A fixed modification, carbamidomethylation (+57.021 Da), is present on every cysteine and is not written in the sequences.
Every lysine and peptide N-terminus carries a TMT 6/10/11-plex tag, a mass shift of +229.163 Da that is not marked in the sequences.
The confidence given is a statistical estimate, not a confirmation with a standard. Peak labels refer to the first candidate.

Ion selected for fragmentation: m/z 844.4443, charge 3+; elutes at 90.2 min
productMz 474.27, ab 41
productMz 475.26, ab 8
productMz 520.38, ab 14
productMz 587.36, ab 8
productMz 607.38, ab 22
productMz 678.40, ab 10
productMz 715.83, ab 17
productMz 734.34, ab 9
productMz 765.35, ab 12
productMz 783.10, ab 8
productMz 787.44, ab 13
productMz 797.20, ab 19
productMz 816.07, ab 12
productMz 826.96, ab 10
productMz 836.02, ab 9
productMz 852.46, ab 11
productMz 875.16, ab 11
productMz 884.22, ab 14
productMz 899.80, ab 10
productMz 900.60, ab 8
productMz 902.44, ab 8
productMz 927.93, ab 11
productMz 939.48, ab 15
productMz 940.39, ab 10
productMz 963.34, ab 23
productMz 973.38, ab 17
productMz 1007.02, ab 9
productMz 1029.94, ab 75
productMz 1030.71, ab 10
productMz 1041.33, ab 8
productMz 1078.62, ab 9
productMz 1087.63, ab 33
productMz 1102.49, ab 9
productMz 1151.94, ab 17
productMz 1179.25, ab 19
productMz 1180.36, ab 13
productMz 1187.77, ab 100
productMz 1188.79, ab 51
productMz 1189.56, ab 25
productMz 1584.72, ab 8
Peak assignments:
| m/z | ion |
|---|---|
| 474.27 | b2 |
| 475.26 | b2 13C |
| 520.38 | y3 |
| 587.36 | b3 |
| 607.38 | y4 |
| 678.40 | y5 |
| 715.83 | b11++ |
| 734.34 | b4 |
| 765.35 | y6 |
| 797.20 | b12++ |
| 852.46 | y7 |
| 875.16 | b14-H2O++ |
| 884.22 | b14++ |
| 899.80 | y16++ |
| 927.93 | b15++ |
| 939.48 | y8 |
| 940.39 | y8 13C |
| 963.34 | b16++ |
| 973.38 | y17++ |
| 1029.94 | y18++ |
| 1078.62 | b19++ |
| 1102.49 | y9 |
| 1584.72 | y14 |
Interpretation: EDLFGRPSQGLYSSSASSGK
Estimated probability: 0.99
Calculated monoisotopic mass: 2530.3069 Da
Intensity explained: 52%
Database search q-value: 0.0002
Taxon: Homo sapiens
Precursor neutral mass: 2530.311 Da
Residues the ladder does not order: E1-D2, G5-R6, P7-L11, S18-G19

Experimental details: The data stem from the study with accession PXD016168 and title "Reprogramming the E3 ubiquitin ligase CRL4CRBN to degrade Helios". The sample was prepared from Homo sapiens. Recorded for this sample: run type: fraction series; strain: Jurkat; material: cells; health: T-cell acute lymphoblastic leukemia cell line; time: 4 hours; tmt channels: vehicle (DMSO) x3, ALV1 1 µM, ALV2 1 µM; fraction: 7. Peptides were produced with trypsin as the protease. Which instrument and fragmentation? Orbitrap Fusion Lumos and CID. Fragment m/z values are accurate only to about 0.5.